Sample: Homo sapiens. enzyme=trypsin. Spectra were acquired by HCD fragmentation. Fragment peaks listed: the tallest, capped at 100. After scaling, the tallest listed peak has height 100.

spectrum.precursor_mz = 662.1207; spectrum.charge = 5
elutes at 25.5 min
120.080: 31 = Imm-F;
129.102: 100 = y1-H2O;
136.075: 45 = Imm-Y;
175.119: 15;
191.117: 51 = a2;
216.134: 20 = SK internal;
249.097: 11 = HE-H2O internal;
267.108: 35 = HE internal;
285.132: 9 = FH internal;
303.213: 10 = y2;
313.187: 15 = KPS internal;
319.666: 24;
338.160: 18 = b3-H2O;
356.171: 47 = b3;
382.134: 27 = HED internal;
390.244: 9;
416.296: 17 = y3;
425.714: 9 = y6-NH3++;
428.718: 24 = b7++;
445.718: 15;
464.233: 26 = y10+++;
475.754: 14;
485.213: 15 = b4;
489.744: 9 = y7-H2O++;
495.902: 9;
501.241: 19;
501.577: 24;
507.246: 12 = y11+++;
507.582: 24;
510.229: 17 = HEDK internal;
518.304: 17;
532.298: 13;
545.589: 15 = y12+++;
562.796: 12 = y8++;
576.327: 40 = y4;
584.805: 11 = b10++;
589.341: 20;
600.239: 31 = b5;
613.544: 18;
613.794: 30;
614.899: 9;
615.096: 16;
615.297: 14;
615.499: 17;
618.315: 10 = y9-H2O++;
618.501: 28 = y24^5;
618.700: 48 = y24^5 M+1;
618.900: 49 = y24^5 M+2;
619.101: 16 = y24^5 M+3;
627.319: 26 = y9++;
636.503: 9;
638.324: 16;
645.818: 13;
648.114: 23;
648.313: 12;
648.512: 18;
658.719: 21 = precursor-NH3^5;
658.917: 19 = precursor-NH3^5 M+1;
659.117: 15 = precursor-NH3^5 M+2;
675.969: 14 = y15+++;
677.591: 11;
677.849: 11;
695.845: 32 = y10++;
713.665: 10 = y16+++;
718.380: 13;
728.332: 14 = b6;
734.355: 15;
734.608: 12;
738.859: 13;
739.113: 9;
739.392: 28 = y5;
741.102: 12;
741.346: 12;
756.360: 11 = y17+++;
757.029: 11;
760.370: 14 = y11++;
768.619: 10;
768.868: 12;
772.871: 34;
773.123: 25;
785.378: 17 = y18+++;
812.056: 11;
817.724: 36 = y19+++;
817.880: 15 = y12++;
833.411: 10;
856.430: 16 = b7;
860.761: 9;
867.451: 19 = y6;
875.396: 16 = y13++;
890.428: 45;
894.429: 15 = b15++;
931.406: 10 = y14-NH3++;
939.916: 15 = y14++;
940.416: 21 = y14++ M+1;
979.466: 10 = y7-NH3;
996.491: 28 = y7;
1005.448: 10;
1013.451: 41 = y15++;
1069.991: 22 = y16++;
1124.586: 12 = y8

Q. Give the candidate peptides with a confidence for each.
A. AFHEDKKPSKLFEDDEHEKEQYC[+57.0215]IRK, probability 0.99